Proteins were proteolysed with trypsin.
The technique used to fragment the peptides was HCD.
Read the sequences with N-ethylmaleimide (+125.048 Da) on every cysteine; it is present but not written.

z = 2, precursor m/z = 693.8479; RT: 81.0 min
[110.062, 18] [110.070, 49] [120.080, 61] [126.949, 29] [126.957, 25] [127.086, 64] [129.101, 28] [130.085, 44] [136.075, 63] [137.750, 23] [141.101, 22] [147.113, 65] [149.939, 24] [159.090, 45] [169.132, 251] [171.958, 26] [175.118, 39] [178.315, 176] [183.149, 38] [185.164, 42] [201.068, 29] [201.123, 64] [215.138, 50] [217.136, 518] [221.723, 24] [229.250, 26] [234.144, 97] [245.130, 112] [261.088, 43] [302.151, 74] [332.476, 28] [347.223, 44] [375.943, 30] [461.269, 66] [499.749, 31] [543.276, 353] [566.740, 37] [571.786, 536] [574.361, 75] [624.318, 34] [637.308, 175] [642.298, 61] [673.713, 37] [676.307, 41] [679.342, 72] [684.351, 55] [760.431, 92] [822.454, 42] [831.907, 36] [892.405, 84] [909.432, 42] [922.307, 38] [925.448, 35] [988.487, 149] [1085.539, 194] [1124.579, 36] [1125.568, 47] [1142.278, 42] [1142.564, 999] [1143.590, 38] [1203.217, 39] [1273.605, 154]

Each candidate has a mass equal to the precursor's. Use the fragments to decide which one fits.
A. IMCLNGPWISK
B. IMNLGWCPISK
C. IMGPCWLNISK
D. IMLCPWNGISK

Best fit: C

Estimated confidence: 99%
Peak labels: 147.113: y1, 234.144: y2, 347.223: y3, 461.269: y4, 574.361: y5, 760.431: y6, 988.487: y7, 1085.539: y8, 543.276: y8(2+), 1142.564: y9, 571.786: y9(2+), 1273.605: y10, 637.308: y10(2+), 245.130: b2, 302.151: b3, 129.101: y1-H2O, 130.085: y1-NH3, 217.136: a2, 201.123: int. IS, 159.090: imm W